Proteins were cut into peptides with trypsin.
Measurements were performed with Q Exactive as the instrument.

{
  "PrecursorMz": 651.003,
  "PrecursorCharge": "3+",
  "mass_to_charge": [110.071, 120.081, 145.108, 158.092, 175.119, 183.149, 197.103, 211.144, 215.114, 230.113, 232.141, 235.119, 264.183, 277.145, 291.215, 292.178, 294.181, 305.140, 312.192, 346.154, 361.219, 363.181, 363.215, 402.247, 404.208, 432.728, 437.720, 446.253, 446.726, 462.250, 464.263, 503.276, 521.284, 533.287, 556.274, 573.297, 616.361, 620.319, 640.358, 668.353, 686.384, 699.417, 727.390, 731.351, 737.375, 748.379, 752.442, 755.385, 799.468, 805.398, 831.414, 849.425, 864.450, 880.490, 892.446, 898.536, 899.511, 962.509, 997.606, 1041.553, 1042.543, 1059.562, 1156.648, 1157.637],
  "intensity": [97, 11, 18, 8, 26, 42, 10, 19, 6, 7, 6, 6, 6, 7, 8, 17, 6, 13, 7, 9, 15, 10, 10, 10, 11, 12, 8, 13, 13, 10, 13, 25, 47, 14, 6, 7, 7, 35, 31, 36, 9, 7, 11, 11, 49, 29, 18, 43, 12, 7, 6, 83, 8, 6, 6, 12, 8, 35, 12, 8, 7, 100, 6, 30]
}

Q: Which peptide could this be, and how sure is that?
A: [+144.1021]-FATGFSHPLTQSAVMGR
Match probability: 99%
Runners-up: nothing close

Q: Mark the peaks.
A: {"175.12": "y1", "232.14": "y2", "363.18": "y3", "462.25": "y4", "533.29": "y5", "620.32": "y6", "748.38": "y7", "849.43": "y8", "962.51": "y9", "1059.56": "y10", "292.18": "b1", "363.22": "b2", "464.26": "b3", "521.28": "b4", "668.35": "b5", "755.39": "b6", "892.45": "b7", "446.73": "b7 2+", "158.09": "y1-NH3", "215.11": "y2-NH3", "346.15": "y3-NH3", "731.35": "y7-NH3", "831.41": "y8-H2O", "1041.55": "y10-H2O", "1042.54": "y10-NH3", "446.25": "b3-H2O", "503.28": "b4-H2O", "737.38": "b6-H2O", "437.72": "b7-H2O 2+", "264.18": "a1", "640.36": "a5", "727.39": "a6", "864.45": "a7", "183.15": "int(PL-CO)", "211.14": "int(PL)", "230.11": "int(TQ)", "235.12": "int(HP)", "294.18": "int(PLT-H2O)", "312.19": "int(PLT)", "110.07": "imm(H)", "120.08": "imm(F)", "145.11": "intact tag"}

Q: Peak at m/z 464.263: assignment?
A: m/z 464.263 is labelled b3, which refers to the first 3 residues (FAT), charge 1+.

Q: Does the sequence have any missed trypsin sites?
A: Zero.